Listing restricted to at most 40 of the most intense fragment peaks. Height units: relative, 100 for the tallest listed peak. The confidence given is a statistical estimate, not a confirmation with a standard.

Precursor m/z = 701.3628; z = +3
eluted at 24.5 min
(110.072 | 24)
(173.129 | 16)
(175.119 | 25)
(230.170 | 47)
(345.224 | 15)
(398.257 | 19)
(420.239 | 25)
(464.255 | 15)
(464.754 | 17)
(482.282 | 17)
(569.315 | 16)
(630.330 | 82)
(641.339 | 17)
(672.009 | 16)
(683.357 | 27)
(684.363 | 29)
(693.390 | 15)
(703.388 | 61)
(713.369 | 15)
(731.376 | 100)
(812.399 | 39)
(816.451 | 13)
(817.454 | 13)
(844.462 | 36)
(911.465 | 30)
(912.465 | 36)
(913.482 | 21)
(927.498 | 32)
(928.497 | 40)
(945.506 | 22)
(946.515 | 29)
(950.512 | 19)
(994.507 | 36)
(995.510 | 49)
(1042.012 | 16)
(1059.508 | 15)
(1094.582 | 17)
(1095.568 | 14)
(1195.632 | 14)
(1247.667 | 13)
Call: (+229.16)-PSTDTITVM(+15.99)VENSHGLR [high, 99%]
Modified residues: a TMT 6/10/11-plex tag on the N-terminus and oxidation on M9
Elemental formula: C85[13C]4H149N24[15N]O31S
Precursor mass error: -0.5 ppm
Cleavages seen: 11 of 16
Measured neutral mass: 2101.067 Da
Assignments: 110.072 immonium H, 175.119 y1, 230.170 whole tag, 345.224 y3, 482.282 y4, 569.315 y5, 630.330 b4, 683.357 y6, 713.369 b5-H2O, 731.376 b5, 812.399 y7, 844.462 b6, 911.465 y8, 927.498 b7-H2O, 945.506 b7, 994.507 y9-CH4SO

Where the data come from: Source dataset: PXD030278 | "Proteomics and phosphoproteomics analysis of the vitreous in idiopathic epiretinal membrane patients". In terms of species, the sample is from Homo sapiens. The sample: material: vitreous humor. Proteins were digested with trypsin. Note that the data were acquired on Orbitrap Exploris 480 with HCD fragmentation.